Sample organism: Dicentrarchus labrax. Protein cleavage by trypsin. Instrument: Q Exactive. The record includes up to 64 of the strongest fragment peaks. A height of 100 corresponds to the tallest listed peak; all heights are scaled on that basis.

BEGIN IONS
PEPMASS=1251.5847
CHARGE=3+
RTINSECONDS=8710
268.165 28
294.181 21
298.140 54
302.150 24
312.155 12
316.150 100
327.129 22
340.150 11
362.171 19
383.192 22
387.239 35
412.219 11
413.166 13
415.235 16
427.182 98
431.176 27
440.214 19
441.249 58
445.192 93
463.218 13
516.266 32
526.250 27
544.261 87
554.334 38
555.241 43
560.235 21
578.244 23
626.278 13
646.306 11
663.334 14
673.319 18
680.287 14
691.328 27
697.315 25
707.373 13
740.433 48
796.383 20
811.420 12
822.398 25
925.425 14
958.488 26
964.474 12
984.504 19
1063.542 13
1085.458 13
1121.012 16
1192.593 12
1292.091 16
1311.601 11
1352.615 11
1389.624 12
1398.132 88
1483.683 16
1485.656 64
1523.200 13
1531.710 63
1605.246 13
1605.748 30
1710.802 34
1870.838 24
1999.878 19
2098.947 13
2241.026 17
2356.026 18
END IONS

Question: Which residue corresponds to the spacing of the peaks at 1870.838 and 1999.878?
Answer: Observed difference: 129.040. Matching residue: glutamate (E). Residue mass: 129.043.

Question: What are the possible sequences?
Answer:
  DISEVFPGIPDNLDAAVEC(+57.02)PKPEC(+57.02)DEDSVIFFK - 0.99

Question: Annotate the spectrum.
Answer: internal PGI (268.165) | y_2 (294.181) | b_3-H2O (298.140) | internal FPG (302.150) | b_3 (316.150) | internal PDN (327.129) | internal GIPD (383.192) | internal FPGI (415.235) | b_4-H2O (427.182) | internal EDSV (431.176) | internal IPDN (440.214) | y_3 (441.249) | b_4 (445.192) | internal SEVF (463.218) | a_5 (516.266) | b_5-H2O (526.250) | b_5 (544.261) | y_4 (554.334) | internal PDNLD (555.241) | internal PDNLDA (626.278) | a_6 (663.334) | b_6-H2O (673.319) | b_6 (691.328) | y_6 (740.433) | b_9 (958.488) | y_8 (984.504) | y_19++ (1121.012) | y_22++ (1292.091) | y_24-NH3++ (1389.624) | y_24++ (1398.132) | y_12 (1485.656) | y_27-NH3++ (1523.200) | y_27++ (1531.710) | y_28++ (1605.246) | y_28++ iso1 (1605.748) | y_14 (1710.802) | y_15 (1870.838) | y_16 (1999.878) | y_17 (2098.947) | y_19 (2241.026)

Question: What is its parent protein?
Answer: Hemopexin (Wap65, A1YTM9), residues 123 to 155; it is shared, with other genes numbering 2.